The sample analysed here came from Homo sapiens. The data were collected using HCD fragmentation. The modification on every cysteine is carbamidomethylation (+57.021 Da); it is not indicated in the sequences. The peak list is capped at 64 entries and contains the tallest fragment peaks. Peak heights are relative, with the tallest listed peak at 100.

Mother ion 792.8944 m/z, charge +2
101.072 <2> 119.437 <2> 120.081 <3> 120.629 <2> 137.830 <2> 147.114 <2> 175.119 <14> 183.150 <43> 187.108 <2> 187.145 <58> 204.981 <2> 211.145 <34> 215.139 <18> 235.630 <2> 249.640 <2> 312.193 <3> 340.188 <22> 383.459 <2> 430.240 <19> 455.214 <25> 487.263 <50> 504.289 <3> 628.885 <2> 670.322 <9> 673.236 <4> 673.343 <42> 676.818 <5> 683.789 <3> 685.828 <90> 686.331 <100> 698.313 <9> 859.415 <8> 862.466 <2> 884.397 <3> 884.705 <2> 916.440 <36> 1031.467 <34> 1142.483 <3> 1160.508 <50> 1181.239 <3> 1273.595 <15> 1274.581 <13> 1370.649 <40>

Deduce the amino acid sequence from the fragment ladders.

The precursor m/z of 792.8944 at charge 2+ translates to a neutral mass of 1583.774 Da.

y series from the C-terminal end, starting value H2O + H+ (19.018):
y1 175.119: +156.101 = R
y? 430.240: +255.121 = an unassigned stretch
y? 487.263: +57.023 = G
y? 673.343: +186.080 = W
y? 859.415: +186.072 = W
y? 916.440: +57.025 = G
y? 1031.467: +115.027 = D
y? 1160.508: +129.041 = E
y? 1273.595: +113.087 = L/I
y? 1370.649: +97.054 = P
MH+ - last y ion: 214.13 = perhaps L/I + T (order unknown)

b ions, from the N-terminus, starting at a proton (1.007):
b2 215.139: +214.132 = perhaps L/I + T (order unknown)
b3 312.193: +97.054 = P

That gives <214.132>PLEDGWWG<255.121>R; these steps do not settle the rest. I and L are not distinguished.

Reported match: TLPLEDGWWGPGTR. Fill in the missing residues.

214.132 = TL (calculated 214.132)
255.121 = PGT (calculated 255.122)
Total: 1583.773 Da calculated, 1583.774 Da from the precursor.

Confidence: high
Peak labels: 686.331 [y12++ 13C], 685.828 [y12++], 187.145 [a2], 487.263 [y5], 1160.508 [y10], 183.150 [int(LP-CO)], 673.343 [y6], 1370.649 [y12], 916.440 [y8], 211.145 [int(LP)], 1031.467 [y9], 455.214 [int(PLED)], 340.188 [int(PLE)], 430.240 [y4], 215.139 [b2], 1273.595 [y11], 175.119 [y1], 698.313 [int(PLEDGW)], 859.415 [y7], 676.818 [y12-H2O++], 312.193 [b3]